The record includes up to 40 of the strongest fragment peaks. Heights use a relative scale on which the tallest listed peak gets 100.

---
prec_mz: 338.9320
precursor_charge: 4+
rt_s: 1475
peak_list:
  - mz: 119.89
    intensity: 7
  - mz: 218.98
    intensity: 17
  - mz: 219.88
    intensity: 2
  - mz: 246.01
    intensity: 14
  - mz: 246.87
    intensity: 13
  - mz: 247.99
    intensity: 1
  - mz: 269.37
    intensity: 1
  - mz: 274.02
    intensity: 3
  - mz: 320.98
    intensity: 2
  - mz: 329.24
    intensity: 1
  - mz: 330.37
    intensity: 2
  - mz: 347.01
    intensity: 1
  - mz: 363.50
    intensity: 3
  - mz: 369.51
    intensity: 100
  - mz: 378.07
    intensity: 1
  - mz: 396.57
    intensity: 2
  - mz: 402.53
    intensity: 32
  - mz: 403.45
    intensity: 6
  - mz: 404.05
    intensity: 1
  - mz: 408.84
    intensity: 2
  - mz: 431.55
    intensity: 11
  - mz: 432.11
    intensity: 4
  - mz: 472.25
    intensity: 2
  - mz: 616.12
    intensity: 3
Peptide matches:
* FVYHLSDLCKK (prob. 0.99)
Formula: C63H97N15O16S; Calculated mass: 1351.6958 Da; Matched intensity: 77%; Protein's organism: Homo sapiens; Observed mass: 1351.699 Da; Stretches of unproven order: Y3-H4, L5-D7, L8-K11
Peak annotations: y9³⁺ (369.51), y10³⁺ (402.53), a2 (218.98), y4²⁺ (246.01), b7²⁺ (431.55), b4²⁺ (274.02)

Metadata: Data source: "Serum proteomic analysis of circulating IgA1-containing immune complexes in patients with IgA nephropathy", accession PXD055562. The biological material was derived from Homo sapiens. Peptides were generated by digestion with trypsin. Mass spectrometer: LTQ Orbitrap Velos. Fragment tolerance: 0.5 m/z.